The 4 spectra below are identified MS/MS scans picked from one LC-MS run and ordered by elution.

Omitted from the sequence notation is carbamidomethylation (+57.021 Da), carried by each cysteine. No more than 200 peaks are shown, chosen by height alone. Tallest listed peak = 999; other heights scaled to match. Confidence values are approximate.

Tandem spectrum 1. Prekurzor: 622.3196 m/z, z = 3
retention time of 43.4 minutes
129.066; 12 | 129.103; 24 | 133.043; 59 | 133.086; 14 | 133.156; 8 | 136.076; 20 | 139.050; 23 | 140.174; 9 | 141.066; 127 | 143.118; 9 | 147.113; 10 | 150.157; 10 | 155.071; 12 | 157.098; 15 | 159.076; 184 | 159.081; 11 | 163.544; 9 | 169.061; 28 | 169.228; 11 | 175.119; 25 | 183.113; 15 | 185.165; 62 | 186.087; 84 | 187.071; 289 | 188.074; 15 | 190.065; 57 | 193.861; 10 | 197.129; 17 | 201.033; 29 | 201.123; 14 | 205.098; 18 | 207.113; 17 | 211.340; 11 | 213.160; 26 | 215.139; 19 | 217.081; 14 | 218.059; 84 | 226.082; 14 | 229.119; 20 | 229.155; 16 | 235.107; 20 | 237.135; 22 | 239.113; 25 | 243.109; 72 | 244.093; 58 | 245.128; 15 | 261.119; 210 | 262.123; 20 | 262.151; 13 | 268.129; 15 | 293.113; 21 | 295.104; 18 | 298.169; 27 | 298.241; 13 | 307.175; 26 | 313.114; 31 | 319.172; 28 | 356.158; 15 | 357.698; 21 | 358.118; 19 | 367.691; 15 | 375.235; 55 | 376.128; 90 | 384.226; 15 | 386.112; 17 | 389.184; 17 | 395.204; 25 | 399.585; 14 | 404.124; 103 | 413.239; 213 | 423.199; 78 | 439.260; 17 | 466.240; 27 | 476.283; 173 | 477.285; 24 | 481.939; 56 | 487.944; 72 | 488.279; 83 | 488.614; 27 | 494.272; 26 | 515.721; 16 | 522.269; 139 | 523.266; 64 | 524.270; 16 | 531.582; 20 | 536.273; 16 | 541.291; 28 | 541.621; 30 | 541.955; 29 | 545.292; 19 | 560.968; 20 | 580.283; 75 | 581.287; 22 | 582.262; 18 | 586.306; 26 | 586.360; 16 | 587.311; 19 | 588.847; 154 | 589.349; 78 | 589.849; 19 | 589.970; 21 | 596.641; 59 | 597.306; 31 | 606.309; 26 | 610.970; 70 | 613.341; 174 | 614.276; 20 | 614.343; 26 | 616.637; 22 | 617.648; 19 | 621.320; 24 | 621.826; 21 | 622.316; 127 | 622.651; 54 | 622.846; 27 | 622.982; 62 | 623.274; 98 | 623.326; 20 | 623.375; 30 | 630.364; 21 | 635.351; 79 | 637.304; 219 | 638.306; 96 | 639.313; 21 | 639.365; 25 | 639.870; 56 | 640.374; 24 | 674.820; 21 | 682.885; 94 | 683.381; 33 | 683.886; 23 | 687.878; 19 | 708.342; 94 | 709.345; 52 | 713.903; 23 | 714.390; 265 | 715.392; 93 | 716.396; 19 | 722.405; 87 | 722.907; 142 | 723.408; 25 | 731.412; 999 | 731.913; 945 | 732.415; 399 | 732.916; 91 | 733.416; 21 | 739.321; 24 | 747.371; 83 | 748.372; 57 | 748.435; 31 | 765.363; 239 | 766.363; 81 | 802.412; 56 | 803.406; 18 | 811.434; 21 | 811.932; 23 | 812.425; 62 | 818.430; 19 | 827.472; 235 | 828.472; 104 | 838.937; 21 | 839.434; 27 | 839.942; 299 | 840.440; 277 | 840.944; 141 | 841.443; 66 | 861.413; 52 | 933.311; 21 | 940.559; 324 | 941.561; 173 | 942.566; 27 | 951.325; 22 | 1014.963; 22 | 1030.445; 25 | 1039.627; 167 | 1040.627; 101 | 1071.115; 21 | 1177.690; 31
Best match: GQ[+0.9840]GCPSTHVLLTHTISR 85%; GQGCPSTHVLLTHTISR isolated at M+1 15%
A deamidated peptide is hard to tell from a heavier isotope of the unmodified one.
Precursor mass error: +5.8 ppm | Backbone bonds with an ion: 15 of 16
Annotated peaks (top candidate): 175.119 (y(1)+), 262.151 (y(2)+), 375.235 (y(3)+), 476.283 (y(4)+), 613.341 (y(5)+), 307.175 (y(5)++), 714.390 (y(6)+), 357.698 (y(6)++), 827.472 (y(7)+), 940.559 (y(8)+), 1039.627 (y(9)+), 588.847 (y(10)++), 639.365 (y(11)++), 682.885 (y(12)++), 731.412 (y(13)++), 811.434 (y(14)++), 541.291 (y(14)+++), 839.942 (y(15)++), 187.071 (b(2)+), 244.093 (b(3)+), 404.124 (b(4)+), 245.128 (y(2)-NH3+), 298.169 (y(5)-H2O++), 630.364 (y(11)-H2O++), 722.405 (y(13)-H2O++), 722.907 (y(13)-NH3++), 169.061 (b(2)-H2O+), 226.082 (b(3)-H2O+), 386.112 (b(4)-H2O+), 159.076 (a(2)+), 376.128 (a(4)+), 616.637 (parent-NH3+++), 622.316 (parent+++), 183.113 (int. IS-H2O), 185.165 (int. VL-CO), 190.065 (int. GC-CO), 197.129 (int. LT-H2O), 201.123 (int. IS), 213.160 (int. VL), 215.139 (int. LT), 218.059 (int. GC), 237.135 (int. HV), 239.113 (int. TH), 423.199 (int. PSTH), 522.269 (int. PSTHV), 635.351 (int. PSTHVL), 133.043 (immonium C(cam)), 188.074 (b(2)+ isotope), 477.285 (y(4)+ isotope), 541.621 (y(14)+++ isotope), 541.955 (y(14)+++ 2nd isotope), 589.349 (y(10)++ isotope), 589.849 (y(10)++ 2nd isotope), 614.343 (y(5)+ isotope), 622.651 (parent+++ isotope), 622.982 (parent+++ 2nd isotope), 683.381 (y(12)++ isotope), 683.886 (y(12)++ 2nd isotope), 715.392 (y(6)+ isotope), 716.396 (y(6)+ 2nd isotope), 723.408 (y(13)-NH3++ isotope), 731.913 (y(13)++ isotope), 732.415 (y(13)++ 2nd isotope), 732.916 (y(13)++ 3rd isotope), 811.932 (y(14)++ isotope), 828.472 (y(7)+ isotope), 840.440 (y(15)++ isotope), 840.944 (y(15)++ 2nd isotope), 841.443 (y(15)++ 3rd isotope), 941.561 (y(8)+ isotope), 942.566 (y(8)+ 2nd isotope), 1040.627 (y(9)+ isotope)

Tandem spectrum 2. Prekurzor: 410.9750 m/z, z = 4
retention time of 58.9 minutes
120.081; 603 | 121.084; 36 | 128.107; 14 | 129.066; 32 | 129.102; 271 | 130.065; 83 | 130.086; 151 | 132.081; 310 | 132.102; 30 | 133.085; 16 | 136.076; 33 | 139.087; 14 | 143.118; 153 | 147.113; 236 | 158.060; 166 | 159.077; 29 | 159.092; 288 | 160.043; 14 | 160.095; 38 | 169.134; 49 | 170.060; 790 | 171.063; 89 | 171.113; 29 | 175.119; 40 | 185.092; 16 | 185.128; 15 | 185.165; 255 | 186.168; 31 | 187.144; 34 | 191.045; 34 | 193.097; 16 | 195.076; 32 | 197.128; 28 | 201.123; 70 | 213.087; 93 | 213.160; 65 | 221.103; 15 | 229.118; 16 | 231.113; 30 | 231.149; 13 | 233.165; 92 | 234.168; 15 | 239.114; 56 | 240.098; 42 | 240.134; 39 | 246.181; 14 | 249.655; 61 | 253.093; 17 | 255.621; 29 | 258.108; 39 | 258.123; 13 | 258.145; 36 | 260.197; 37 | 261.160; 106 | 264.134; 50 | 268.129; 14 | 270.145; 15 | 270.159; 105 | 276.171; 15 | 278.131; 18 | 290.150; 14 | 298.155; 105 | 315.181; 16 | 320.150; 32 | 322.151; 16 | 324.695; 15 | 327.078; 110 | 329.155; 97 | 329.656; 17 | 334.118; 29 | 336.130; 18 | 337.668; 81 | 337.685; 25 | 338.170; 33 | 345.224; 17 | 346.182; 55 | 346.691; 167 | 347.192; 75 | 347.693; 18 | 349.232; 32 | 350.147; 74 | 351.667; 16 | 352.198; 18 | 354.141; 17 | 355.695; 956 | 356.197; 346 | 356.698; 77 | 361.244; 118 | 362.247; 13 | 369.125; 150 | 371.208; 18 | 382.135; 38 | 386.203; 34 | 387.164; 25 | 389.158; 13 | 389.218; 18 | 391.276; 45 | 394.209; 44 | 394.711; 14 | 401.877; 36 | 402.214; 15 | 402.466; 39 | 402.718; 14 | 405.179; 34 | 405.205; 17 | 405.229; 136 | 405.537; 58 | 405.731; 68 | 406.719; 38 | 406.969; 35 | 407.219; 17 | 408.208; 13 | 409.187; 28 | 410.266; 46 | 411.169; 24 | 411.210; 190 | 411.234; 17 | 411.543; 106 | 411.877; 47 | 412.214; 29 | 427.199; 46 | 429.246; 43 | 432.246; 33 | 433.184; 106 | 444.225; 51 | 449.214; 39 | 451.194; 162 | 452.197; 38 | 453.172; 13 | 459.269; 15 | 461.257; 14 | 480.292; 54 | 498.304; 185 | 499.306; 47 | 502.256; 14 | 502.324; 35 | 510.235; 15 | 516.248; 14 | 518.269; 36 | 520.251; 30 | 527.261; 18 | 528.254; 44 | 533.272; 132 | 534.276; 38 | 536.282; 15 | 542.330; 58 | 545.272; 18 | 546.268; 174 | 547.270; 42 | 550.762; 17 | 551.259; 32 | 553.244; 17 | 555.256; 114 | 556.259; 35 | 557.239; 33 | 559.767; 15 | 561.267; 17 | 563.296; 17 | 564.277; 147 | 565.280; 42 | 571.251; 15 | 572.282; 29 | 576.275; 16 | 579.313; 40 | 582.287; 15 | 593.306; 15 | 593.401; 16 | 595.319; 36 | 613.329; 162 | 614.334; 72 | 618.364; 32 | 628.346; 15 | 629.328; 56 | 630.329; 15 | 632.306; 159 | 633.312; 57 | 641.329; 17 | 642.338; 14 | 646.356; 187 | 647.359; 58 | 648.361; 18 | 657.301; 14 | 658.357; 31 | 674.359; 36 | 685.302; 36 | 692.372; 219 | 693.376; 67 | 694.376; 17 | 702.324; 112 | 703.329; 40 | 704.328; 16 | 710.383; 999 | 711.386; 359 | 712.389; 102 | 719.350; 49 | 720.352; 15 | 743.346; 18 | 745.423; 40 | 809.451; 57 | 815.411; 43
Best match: WKEQFLVPDHTIK 99%
Precursor mass error: -0.8 ppm | Backbone bonds with an ion: 11 of 12
Annotated peaks: 147.113 (y(1)+), 260.197 (y(2)+), 361.244 (y(3)+), 498.304 (y(4)+), 249.655 (y(4)++), 613.329 (y(5)+), 710.383 (y(6)+), 355.695 (y(6)++), 809.451 (y(7)+), 405.229 (y(7)++), 315.181 (b(2)+), 444.225 (b(3)+), 572.282 (b(4)+), 719.350 (b(5)+), 129.102 (y(1)-H2O+), 130.086 (y(1)-NH3+), 480.292 (y(4)-H2O+), 595.319 (y(5)-H2O+), 692.372 (y(6)-H2O+), 346.691 (y(6)-H2O++), 298.155 (b(2)-NH3+), 427.199 (b(3)-NH3+), 555.256 (b(4)-NH3+), 278.131 (b(4)-NH3++), 702.324 (b(5)-NH3+), 351.667 (b(5)-NH3++), 815.411 (b(6)-NH3+), 408.208 (b(6)-NH3++), 563.296 (b(9)-H2O++), 632.306 (b(10)-NH3++), 406.719 (parent-NH3++++), 169.134 (int. VP-CO), 185.092 (int. PD-CO), 185.165 (int. LV-CO), 197.128 (int. VP), 213.087 (int. PD), 213.160 (int. LV), 221.103 (int. HT-H2O), 233.165 (int. FL-CO), 239.114 (int. HT), 240.098 (int. EQ-H2O), 240.134 (int. KE-H2O), 253.093 (int. DH), 258.108 (int. EQ), 258.145 (int. KE), 261.160 (int. FL), 336.130 (int. DHT-H2O), 350.147 (int. PDH), 352.198 (int. HTI), 354.141 (int. DHT), 386.203 (int. KEQ), 387.164 (int. EQF-H2O), 389.218 (int. QFL), 405.179 (int. EQF), 449.214 (int. VPDH), 451.194 (int. PDHT), 533.272 (int. KEQF), 564.277 (int. PDHTI), 120.081 (immonium F), 159.092 (immonium W), 121.084 (immonium F isotope), 160.095 (immonium W isotope), 186.168 (int. LV-CO isotope), 234.168 (int. FL-CO isotope), 347.192 (y(6)-H2O++ isotope), 347.693 (y(6)-H2O++ 2nd isotope), 356.197 (y(6)++ isotope), 356.698 (y(6)++ 2nd isotope), 362.247 (y(3)+ isotope), 405.731 (y(7)++ isotope), 406.969 (parent-NH3++++ isotope), 407.219 (parent-NH3++++ 2nd isotope), 452.197 (int. PDHT isotope), 499.306 (y(4)+ isotope), 534.276 (int. KEQF isotope), 556.259 (b(4)-NH3+ isotope), 565.280 (int. PDHTI isotope), 614.334 (y(5)+ isotope), 693.376 (y(6)-H2O+ isotope), 694.376 (y(6)-H2O+ 2nd isotope), 703.329 (b(5)-NH3+ isotope), 704.328 (b(5)-NH3+ 2nd isotope), 711.386 (y(6)+ isotope), 712.389 (y(6)+ 2nd isotope), 720.352 (b(5)+ isotope)

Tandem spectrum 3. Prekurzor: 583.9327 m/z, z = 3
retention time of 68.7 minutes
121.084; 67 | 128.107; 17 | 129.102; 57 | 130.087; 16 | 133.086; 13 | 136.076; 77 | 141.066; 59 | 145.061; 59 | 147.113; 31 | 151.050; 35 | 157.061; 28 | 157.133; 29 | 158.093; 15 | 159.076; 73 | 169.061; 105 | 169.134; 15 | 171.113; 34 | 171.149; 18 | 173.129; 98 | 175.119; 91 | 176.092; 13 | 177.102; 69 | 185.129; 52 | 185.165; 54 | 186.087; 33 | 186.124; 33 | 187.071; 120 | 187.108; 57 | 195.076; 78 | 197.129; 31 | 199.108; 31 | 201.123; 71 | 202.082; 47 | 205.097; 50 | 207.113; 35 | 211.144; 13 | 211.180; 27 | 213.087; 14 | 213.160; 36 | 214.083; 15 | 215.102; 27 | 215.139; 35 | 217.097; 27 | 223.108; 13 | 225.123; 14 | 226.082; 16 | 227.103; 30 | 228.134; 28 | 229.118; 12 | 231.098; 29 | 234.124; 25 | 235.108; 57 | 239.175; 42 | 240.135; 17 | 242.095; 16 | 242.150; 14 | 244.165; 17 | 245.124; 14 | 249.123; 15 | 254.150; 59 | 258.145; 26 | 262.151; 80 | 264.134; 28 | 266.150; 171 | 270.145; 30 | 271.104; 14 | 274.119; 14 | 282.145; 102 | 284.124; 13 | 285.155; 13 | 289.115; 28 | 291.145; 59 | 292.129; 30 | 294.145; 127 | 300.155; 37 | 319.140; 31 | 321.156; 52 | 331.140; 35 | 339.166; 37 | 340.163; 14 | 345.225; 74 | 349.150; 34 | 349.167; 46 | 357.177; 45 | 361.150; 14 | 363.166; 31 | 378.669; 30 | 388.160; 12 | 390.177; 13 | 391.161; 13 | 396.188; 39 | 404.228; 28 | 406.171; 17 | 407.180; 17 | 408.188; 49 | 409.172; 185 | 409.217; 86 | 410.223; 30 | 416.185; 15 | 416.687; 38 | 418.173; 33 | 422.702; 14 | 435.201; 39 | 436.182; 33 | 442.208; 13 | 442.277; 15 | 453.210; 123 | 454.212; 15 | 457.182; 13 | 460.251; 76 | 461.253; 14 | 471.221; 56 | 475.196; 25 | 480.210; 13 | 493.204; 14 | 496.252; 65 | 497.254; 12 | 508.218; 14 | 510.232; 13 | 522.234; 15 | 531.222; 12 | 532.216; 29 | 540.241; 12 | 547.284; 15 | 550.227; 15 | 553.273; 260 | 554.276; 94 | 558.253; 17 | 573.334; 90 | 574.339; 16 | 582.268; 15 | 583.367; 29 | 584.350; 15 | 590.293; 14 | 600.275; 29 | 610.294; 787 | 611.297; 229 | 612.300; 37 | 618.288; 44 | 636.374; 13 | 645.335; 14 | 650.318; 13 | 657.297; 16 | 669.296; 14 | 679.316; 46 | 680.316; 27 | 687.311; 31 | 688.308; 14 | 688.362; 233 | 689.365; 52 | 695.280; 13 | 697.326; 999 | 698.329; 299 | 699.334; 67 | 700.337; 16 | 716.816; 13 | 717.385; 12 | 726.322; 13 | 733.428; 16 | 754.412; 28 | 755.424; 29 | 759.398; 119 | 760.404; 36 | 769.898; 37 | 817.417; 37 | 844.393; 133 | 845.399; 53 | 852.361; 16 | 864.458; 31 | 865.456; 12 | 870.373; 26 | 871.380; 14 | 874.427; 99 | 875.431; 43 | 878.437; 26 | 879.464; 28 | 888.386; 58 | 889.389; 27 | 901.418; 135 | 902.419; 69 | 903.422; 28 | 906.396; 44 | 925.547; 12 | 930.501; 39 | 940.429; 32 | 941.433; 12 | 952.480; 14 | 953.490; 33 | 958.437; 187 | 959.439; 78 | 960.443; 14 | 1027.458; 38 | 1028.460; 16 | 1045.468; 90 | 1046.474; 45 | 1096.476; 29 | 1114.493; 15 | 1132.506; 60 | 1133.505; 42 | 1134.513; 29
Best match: [+42.0106]-GSLGGGFSSGGFSGGSFSR 99%
Precursor mass error: +0.5 ppm | Backbone bonds with an ion: 16 of 18
Annotated peaks: 175.119 (y(1)+), 262.151 (y(2)+), 409.217 (y(3)+), 496.252 (y(4)+), 553.273 (y(5)+), 610.294 (y(6)+), 697.326 (y(7)+), 349.167 (y(7)++), 844.393 (y(8)+), 422.702 (y(8)++), 901.418 (y(9)+), 958.437 (y(10)+), 1045.468 (y(11)+), 1132.506 (y(12)+), 187.071 (b(2)+), 300.155 (b(3)+), 357.177 (b(4)+), 471.221 (b(6)+), 618.288 (b(7)+), 906.396 (b(11)+), 158.093 (y(1)-NH3+), 245.124 (y(2)-NH3+), 679.316 (y(7)-H2O+), 340.163 (y(7)-H2O++), 442.208 (y(9)-H2O++), 940.429 (y(10)-H2O+), 1027.458 (y(11)-H2O+), 1114.493 (y(12)-H2O+), 716.816 (y(16)-H2O++), 169.061 (b(2)-H2O+), 282.145 (b(3)-H2O+), 339.166 (b(4)-H2O+), 396.188 (b(5)-H2O+), 453.210 (b(6)-H2O+), 600.275 (b(7)-H2O+), 687.311 (b(8)-H2O+), 888.386 (b(11)-H2O+), 159.076 (a(2)+), 590.293 (a(7)+), 145.061 (int. SG), 171.113 (int. LG), 173.129 (int. SL-CO), 177.102 (int. GF-CO), 201.123 (int. SL), 202.082 (int. SGG), 205.097 (int. GF), 207.113 (int. FS-CO), 217.097 (int. FS-H2O), 228.134 (int. LGG), 235.108 (int. FS), 240.135 (int. SLG-H2O), 258.145 (int. SLG), 274.119 (int. GFS-H2O), 285.155 (int. LGGG), 289.115 (int. SSGG), 292.129 (int. GFS), 319.140 (int. GGGF), 349.150 (int. GGFS), 410.223 (y(3)+ isotope), 454.212 (b(6)-H2O+ isotope), 497.254 (y(4)+ isotope), 554.276 (y(5)+ isotope), 611.297 (y(6)+ isotope), 612.300 (y(6)+ 2nd isotope), 680.316 (y(7)-H2O+ isotope), 688.308 (b(8)-H2O+ isotope), 698.329 (y(7)+ isotope), 699.334 (y(7)+ 2nd isotope), 700.337 (y(7)+ 3rd isotope), 845.399 (y(8)+ isotope), 889.389 (b(11)-H2O+ isotope), 902.419 (y(9)+ isotope), 903.422 (y(9)+ 2nd isotope), 941.433 (y(10)-H2O+ isotope), 959.439 (y(10)+ isotope), 960.443 (y(10)+ 2nd isotope), 1028.460 (y(11)-H2O+ isotope), 1046.474 (y(11)+ isotope), 1133.505 (y(12)+ isotope), 1134.513 (y(12)+ 2nd isotope)

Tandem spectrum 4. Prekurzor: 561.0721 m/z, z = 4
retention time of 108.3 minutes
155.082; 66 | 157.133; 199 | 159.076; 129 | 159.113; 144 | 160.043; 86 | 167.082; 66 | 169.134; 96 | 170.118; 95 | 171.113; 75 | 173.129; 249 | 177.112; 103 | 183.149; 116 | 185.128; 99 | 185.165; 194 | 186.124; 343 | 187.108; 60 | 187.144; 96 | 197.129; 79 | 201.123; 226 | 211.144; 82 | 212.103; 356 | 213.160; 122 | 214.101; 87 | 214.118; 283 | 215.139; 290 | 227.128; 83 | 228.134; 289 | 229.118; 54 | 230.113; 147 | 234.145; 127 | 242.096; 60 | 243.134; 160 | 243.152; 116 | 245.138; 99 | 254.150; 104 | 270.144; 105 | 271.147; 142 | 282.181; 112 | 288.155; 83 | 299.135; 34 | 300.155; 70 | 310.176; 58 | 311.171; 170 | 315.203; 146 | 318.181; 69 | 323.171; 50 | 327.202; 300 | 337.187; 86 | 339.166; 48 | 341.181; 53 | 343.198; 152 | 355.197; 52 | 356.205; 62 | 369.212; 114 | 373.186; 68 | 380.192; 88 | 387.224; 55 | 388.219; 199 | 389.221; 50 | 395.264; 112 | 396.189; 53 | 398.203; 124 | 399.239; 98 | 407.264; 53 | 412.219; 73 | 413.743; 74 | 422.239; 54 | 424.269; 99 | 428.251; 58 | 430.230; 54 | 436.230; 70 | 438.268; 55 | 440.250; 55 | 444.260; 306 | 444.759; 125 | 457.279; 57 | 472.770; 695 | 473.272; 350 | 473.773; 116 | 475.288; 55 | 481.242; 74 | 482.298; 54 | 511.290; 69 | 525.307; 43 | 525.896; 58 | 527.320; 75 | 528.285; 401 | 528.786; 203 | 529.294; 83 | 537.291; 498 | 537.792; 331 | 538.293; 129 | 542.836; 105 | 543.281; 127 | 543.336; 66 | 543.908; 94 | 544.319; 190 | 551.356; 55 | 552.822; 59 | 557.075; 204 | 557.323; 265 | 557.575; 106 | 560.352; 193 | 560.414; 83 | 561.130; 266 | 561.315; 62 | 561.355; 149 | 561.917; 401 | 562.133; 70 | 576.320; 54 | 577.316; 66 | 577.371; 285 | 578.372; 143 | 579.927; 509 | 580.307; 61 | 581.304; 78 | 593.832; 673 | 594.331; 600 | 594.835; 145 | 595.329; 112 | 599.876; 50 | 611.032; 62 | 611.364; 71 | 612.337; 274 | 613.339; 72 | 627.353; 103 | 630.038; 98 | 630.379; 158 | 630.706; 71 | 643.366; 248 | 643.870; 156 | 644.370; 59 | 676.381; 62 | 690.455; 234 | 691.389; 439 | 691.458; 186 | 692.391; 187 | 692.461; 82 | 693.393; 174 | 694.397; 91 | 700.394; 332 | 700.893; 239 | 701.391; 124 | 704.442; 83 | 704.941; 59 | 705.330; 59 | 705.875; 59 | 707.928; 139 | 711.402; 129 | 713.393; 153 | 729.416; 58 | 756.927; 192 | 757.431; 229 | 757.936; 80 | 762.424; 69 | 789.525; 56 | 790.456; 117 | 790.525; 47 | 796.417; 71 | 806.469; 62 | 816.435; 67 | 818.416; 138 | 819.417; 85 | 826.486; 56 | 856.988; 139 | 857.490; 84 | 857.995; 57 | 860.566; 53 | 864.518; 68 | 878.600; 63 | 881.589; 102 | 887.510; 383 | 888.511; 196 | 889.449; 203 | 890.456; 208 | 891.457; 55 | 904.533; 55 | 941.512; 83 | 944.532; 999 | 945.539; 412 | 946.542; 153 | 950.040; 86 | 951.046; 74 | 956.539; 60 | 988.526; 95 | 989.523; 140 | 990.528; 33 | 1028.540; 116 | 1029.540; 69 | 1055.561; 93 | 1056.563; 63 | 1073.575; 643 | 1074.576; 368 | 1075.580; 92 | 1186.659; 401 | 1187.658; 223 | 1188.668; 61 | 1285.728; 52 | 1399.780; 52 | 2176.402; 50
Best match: ASAISVTVLNVIEGPVFRPGSK 99%
Precursor mass error: +2.9 ppm | Backbone bonds with an ion: 18 of 21
Annotated peaks: 234.145 (y(2)+), 388.219 (y(4)+), 544.319 (y(5)+), 691.389 (y(6)+), 790.456 (y(7)+), 887.510 (y(8)+), 444.260 (y(8)++), 944.532 (y(9)+), 472.770 (y(9)++), 1073.575 (y(10)+), 537.291 (y(10)++), 1186.659 (y(11)+), 593.832 (y(11)++), 1285.728 (y(12)+), 643.366 (y(12)++), 1399.780 (y(13)+), 700.394 (y(13)++), 756.927 (y(14)++), 806.469 (y(15)++), 856.988 (y(16)++), 950.040 (y(18)++), 159.076 (b(2)+), 230.113 (b(3)+), 343.198 (b(4)+), 430.230 (b(5)+), 729.416 (b(8)+), 956.539 (b(10)+), 1055.561 (y(10)-H2O+), 528.285 (y(10)-H2O++), 212.103 (b(3)-H2O+), 412.219 (b(5)-H2O+), 511.290 (b(6)-H2O+), 612.337 (b(7)-H2O+), 711.402 (b(8)-H2O+), 315.203 (a(4)+), 155.082 (int. GP), 157.133 (int. AI-CO), 159.113 (int. SV-CO), 169.134 (int. PV-CO), 173.129 (int. IS-CO), 185.128 (int. AI), 185.165 (int. VL-CO), 186.124 (int. NV-CO), 187.108 (int. SV), 197.129 (int. PV), 201.123 (int. IS), 213.160 (int. VL), 214.118 (int. NV), 215.139 (int. IE-CO), 228.134 (int. LN), 243.134 (int. IE), 254.150 (int. GPV), 270.144 (int. SVT-H2O), 288.155 (int. SVT), 300.155 (int. IEG), 327.202 (int. VLN), 387.224 (int. SVTV), 428.251 (int. TVLN), 389.221 (y(4)+ isotope), 444.759 (y(8)++ isotope), 473.272 (y(9)++ isotope), 473.773 (y(9)++ 2nd isotope), 528.786 (y(10)-H2O++ isotope), 537.792 (y(10)++ isotope), 538.293 (y(10)++ 2nd isotope), 594.331 (y(11)++ isotope), 594.835 (y(11)++ 2nd isotope), 613.339 (b(7)-H2O+ isotope), 643.870 (y(12)++ isotope), 644.370 (y(12)++ 2nd isotope), 692.391 (y(6)+ isotope), 700.893 (y(13)++ isotope), 701.391 (y(13)++ 2nd isotope), 757.431 (y(14)++ isotope), 757.936 (y(14)++ 2nd isotope), 857.490 (y(16)++ isotope), 857.995 (y(16)++ 2nd isotope), 888.511 (y(8)+ isotope), 945.539 (y(9)+ isotope), 946.542 (y(9)+ 2nd isotope), 1056.563 (y(10)-H2O+ isotope), 1074.576 (y(10)+ isotope), 1075.580 (y(10)+ 2nd isotope), 1187.658 (y(11)+ isotope), 1188.668 (y(11)+ 2nd isotope)

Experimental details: The sample was obtained from Homo sapiens. The study maps TNF-alpha signaling in A549 human lung carcinoma cells using SILAC-based quantitative proteomics: a phosphoproteome time course, ubiquitin remnant (diGly) profiling after 5 and 15 min TNF-alpha, and temporal pull-downs of the FLAG-TNF receptor signaling complex. A further SILAC pull-down compares the complex after SPATA2 knockdown with control siRNA. Each run holds a mix of SILAC-labelled conditions. The sample: strain: A549; material: cells; treatment: TNF-alpha; extract: FLAG-TNF receptor complex pull-down, in-gel digestion; method: SILAC labelling; fraction: 7. Digestion protease: trypsin. Ions fragmented via HCD.